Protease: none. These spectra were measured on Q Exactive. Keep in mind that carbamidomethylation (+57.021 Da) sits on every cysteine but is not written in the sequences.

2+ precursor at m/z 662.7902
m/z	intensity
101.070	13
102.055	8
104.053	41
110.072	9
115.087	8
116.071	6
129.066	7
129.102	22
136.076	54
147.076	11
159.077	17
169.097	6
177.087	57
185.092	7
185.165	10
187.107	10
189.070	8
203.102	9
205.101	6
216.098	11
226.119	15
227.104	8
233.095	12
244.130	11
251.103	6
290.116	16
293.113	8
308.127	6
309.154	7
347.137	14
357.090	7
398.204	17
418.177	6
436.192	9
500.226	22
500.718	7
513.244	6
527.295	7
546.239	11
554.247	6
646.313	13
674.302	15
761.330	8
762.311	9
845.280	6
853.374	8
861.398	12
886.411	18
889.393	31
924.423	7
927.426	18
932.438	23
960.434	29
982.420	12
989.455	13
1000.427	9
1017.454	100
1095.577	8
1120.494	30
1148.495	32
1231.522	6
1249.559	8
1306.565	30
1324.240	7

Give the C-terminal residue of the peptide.
Glycine, symbol G.

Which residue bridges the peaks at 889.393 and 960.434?
The distance between the peaks is 71.041, which fits the residue mass of alanine (A), 71.037.

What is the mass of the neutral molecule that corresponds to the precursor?
The expression (m/z − 1.00728) × 2 evaluates to 1323.566 Da.

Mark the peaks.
{"y2 +TG": 177.087, "y3 +M": 308.127, "y5 +AG": 436.192, "b2 +MG": 189.070, "b5 +SNR": 546.239, "b7 +GA": 674.302, "b8 +S": 761.330, "b9 +Q": 889.393, "b10 +A": 960.434, "b11 +G": 1017.454, "b12 +M": 1148.495, "b13 +T": 1249.559, "y2-H2O": 159.077, "y3-H2O": 290.116, "y4-H2O": 347.137, "y5-H2O": 418.177, "y9-NH3": 762.311, "b11-NH3": 1000.427, "b11-H2O²⁺": 500.226, "b11-NH3²⁺": 500.718, "b13-H2O": 1231.522, "a7": 646.313, "a9": 861.398, "a10": 932.438, "a11": 989.455, "a12": 1120.494, "internal-GA": 129.066, "internal-MT-CO": 205.101, "internal-SQ": 216.098, "internal-MT": 233.095, "imm(Q)": 101.070, "imm(M)": 104.053}

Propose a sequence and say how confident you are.
#1 MGSNRGASQAGMTG (prob. 99%)